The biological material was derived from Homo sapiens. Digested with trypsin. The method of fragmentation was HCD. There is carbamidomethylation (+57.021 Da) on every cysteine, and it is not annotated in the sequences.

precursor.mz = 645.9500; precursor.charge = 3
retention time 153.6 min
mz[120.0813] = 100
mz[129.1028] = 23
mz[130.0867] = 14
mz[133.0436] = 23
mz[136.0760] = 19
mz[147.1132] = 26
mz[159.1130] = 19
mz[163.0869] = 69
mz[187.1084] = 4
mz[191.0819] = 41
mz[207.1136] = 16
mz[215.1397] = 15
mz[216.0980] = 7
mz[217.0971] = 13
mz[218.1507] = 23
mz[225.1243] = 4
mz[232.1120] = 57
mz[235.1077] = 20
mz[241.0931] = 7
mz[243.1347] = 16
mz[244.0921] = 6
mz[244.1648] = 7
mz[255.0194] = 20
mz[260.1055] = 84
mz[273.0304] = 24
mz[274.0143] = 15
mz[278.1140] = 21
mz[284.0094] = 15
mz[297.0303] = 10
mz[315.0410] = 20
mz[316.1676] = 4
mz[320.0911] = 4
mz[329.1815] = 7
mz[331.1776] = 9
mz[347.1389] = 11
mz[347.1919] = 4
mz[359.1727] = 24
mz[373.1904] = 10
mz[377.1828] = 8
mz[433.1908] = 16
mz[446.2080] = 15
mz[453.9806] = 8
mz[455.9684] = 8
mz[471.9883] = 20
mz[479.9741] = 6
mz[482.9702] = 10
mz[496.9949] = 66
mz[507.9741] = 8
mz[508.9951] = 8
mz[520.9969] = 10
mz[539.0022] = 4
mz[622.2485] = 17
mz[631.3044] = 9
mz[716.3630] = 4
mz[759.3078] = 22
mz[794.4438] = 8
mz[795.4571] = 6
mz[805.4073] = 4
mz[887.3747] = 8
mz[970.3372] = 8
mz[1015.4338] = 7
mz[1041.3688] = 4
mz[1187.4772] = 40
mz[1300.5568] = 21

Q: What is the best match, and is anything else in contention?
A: [Carbamyl]-FSVCVLGDQQHCDEAK, probability 0.99

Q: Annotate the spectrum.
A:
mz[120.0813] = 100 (imm(F))
mz[129.1028] = 23 (y(1)-H2O)
mz[130.0867] = 14 (y(1)-NH3)
mz[133.0436] = 23 (imm(C(cam)))
mz[136.0760] = 19 (unassigned)
mz[147.1132] = 26 (y(1))
mz[159.1130] = 19 (int. SV-CO)
mz[163.0869] = 69 (a(1))
mz[187.1084] = 4 (int. SV)
mz[191.0819] = 41 (b(1))
mz[207.1136] = 16 (unassigned)
mz[215.1397] = 15 (unassigned)
mz[216.0980] = 7 (int. DQ-CO)
mz[217.0971] = 13 (unassigned)
mz[218.1507] = 23 (y(2))
mz[225.1243] = 4 (unassigned)
mz[232.1120] = 57 (unassigned)
mz[235.1077] = 20 (unassigned)
mz[241.0931] = 7 (unassigned)
mz[243.1347] = 16 (unassigned)
mz[244.0921] = 6 (int. DQ)
mz[244.1648] = 7 (unassigned)
mz[255.0194] = 20 (unassigned)
mz[260.1055] = 84 (b(2)-H2O)
mz[273.0304] = 24 (unassigned)
mz[274.0143] = 15 (unassigned)
mz[278.1140] = 21 (b(2))
mz[284.0094] = 15 (unassigned)
mz[297.0303] = 10 (unassigned)
mz[315.0410] = 20 (unassigned)
mz[316.1676] = 4 (unassigned)
mz[320.0911] = 4 (unassigned)
mz[329.1815] = 7 (y(3)-H2O)
mz[331.1776] = 9 (unassigned)
mz[347.1389] = 11 (int. SVC)
mz[347.1919] = 4 (y(3))
mz[359.1727] = 24 (b(3)-H2O)
mz[373.1904] = 10 (int. CVL)
mz[377.1828] = 8 (b(3))
mz[433.1908] = 16 (unassigned)
mz[446.2080] = 15 (int. SVCV)
mz[453.9806] = 8 (unassigned)
mz[455.9684] = 8 (unassigned)
mz[471.9883] = 20 (unassigned)
mz[479.9741] = 6 (unassigned)
mz[482.9702] = 10 (unassigned)
mz[496.9949] = 66 (unassigned)
mz[507.9741] = 8 (unassigned)
mz[508.9951] = 8 (unassigned)
mz[520.9969] = 10 (unassigned)
mz[539.0022] = 4 (unassigned)
mz[622.2485] = 17 (y(5))
mz[631.3044] = 9 (unassigned)
mz[716.3630] = 4 (unassigned)
mz[759.3078] = 22 (y(6))
mz[794.4438] = 8 (unassigned)
mz[795.4571] = 6 (unassigned)
mz[805.4073] = 4 (unassigned)
mz[887.3747] = 8 (y(7))
mz[970.3372] = 8 (unassigned)
mz[1015.4338] = 7 (y(8))
mz[1041.3688] = 4 (unassigned)
mz[1187.4772] = 40 (y(10))
mz[1300.5568] = 21 (y(11))

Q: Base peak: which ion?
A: The m/z 120.0813 peak is imm(F), meaning the immonium ion of phenylalanine.

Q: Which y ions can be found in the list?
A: y1, y2, y3, y5, y6, y7, y8, y10 and y11.

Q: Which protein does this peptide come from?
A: Large ribosomal subunit protein uL1 (RPL10A, P62906), residues 63 to 78.

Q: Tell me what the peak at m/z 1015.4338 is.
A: The signal at m/z 1015.4338 is annotated y(8): the last 8 residues (QQHCDEAK), charge 1+.